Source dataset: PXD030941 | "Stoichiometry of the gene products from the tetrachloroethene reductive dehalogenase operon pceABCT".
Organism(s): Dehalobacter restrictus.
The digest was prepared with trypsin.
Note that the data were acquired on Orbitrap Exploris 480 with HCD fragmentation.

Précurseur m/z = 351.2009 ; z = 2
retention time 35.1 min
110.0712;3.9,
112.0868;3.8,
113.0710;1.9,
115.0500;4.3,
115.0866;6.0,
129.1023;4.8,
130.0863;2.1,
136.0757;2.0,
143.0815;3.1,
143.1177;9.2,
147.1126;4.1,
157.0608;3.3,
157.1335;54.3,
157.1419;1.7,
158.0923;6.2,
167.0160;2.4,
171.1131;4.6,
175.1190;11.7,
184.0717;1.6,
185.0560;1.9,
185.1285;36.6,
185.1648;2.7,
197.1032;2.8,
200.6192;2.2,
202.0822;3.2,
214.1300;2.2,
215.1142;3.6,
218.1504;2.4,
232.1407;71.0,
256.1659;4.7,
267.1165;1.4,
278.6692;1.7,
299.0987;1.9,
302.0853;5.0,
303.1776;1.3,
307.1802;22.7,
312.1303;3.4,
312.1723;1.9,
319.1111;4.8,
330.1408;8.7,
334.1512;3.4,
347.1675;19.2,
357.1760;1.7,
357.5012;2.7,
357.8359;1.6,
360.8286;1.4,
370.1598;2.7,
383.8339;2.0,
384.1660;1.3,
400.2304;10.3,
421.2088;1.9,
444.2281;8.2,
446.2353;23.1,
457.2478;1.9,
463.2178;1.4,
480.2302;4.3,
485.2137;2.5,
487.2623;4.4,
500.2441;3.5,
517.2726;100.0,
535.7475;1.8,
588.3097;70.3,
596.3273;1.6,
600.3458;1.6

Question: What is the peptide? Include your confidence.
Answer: LAAVDGR
Match probability: 99%

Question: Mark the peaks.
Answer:
* 112.0868 = imm(R-NH3)
* 115.0866 = int. AA-CO
* 143.0815 = int. AA
* 143.1177 = int. AV-CO
* 157.1335 = a2
* 158.0923 = y1-NH3
* 171.1131 = int. AV
* 175.1190 = y1
* 185.1285 = b2
* 214.1300 = y2-H2O
* 215.1142 = y2-NH3
* 232.1407 = y2
* 256.1659 = b3
* 330.1408 = y3-NH3
* 347.1675 = y3
* 357.1760 = int. AAVD
* 446.2353 = y4
* 500.2441 = y5-NH3
* 517.2726 = y5
* 588.3097 = y6